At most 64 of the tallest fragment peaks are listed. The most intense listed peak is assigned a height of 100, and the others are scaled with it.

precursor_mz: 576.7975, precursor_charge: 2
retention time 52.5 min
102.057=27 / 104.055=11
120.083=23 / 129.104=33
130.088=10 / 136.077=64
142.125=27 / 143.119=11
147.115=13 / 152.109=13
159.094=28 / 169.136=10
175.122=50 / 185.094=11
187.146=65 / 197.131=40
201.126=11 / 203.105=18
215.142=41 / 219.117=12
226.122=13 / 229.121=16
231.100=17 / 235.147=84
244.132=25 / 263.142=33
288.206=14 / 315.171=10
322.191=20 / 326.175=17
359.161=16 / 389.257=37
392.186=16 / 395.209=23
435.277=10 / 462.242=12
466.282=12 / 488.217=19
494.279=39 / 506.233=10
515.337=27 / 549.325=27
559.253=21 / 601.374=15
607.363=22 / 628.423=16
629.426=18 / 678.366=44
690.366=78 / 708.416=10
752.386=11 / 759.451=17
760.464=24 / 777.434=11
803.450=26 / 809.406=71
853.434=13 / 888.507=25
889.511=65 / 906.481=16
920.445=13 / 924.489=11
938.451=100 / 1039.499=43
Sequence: LTEMENLFR
Confidence: high, 99%
Precursor error: +13.8 ppm
Bond coverage: 8 of 8
Source protein: Kinase (KII88_00215, A0AB35FXA8)
Protein positions: 78-86
Precursor neutral mass: 1151.580 Da
Order not shown by the fragments: none
Annotated peaks: 102.057 is imm. E | 104.055 is imm. M | 120.083 is imm. F | 175.122 is y1 | 187.146 is a2 | 197.131 is b2-H2O | 215.142 is b2 | 322.191 is y2 | 326.175 is b3-H2O | 435.277 is y3 | 549.325 is y4 | 678.366 is y5 | 809.406 is y6 | 920.445 is y7-H2O | 938.451 is y7 | 1039.499 is y8
Looks chimeric with: YVEMIAAVVR/2 at m/z 575.83, with 263.142 is b2 | 392.186 is b3 | 515.337 is y5 | 628.423 is y6 | 888.507 is y8

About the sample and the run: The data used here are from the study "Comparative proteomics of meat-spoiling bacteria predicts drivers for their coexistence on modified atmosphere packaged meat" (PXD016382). Sample details: material: bacterial cells; medium: meat simulation medium; time: exponential growth phase. The sample was digested using trypsin. Acquisition details: instrument Q Exactive HF-X, fragmentation HCD.